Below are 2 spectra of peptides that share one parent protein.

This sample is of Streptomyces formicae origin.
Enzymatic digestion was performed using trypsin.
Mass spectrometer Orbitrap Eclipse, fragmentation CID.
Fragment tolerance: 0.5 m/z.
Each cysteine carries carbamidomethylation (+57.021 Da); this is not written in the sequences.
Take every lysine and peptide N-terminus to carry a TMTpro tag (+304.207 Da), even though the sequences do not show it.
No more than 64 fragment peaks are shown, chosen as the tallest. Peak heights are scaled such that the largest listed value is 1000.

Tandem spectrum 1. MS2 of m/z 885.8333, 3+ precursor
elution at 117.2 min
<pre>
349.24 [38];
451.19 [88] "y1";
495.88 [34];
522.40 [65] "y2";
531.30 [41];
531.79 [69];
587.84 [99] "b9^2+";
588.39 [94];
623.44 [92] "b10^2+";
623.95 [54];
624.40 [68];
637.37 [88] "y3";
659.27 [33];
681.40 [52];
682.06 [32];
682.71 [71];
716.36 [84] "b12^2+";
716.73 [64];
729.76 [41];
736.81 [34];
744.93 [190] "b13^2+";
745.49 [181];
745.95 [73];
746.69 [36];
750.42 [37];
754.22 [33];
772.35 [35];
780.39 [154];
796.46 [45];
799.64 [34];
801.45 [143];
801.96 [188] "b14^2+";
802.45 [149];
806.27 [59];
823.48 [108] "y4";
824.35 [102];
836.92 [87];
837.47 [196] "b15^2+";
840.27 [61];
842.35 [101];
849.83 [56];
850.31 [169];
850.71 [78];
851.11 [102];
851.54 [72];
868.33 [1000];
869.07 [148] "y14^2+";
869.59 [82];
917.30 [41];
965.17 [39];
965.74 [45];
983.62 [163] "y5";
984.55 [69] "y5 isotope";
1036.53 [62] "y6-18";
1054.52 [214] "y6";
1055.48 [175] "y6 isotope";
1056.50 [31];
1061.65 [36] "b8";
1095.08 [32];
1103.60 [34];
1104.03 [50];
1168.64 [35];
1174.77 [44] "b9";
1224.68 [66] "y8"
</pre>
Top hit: LFALLGAALADAGIACWDAK
Chance of being right: 99%

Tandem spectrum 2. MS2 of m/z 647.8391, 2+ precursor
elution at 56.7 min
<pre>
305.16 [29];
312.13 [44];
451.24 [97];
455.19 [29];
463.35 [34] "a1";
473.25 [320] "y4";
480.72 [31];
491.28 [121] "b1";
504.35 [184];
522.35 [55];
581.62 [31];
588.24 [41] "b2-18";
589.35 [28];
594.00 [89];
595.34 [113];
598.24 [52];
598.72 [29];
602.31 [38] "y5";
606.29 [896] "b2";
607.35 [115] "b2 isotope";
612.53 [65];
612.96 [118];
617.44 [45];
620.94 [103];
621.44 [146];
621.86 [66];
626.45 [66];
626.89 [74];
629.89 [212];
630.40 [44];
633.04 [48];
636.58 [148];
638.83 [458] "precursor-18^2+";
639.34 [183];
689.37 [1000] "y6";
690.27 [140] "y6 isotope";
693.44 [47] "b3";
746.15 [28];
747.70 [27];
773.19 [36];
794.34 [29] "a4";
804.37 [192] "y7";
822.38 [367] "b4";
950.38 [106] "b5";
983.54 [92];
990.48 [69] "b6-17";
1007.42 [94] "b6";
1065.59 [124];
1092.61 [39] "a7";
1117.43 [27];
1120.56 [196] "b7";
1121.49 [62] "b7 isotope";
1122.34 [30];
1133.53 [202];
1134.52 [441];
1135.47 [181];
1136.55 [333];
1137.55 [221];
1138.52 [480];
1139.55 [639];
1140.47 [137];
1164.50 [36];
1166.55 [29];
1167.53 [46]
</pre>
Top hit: WDSEQGLR
Chance of being right: 99%

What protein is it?
Vanadium chloroperoxidase (KY5_2585c, A0A291Q7Z3).

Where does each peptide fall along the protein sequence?
LFALLGAALADAGIACWDAK (299-318), WDSEQGLR (433-440).

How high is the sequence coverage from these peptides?
Of the 454 residues in the protein, the peptides cover 28, or 6%.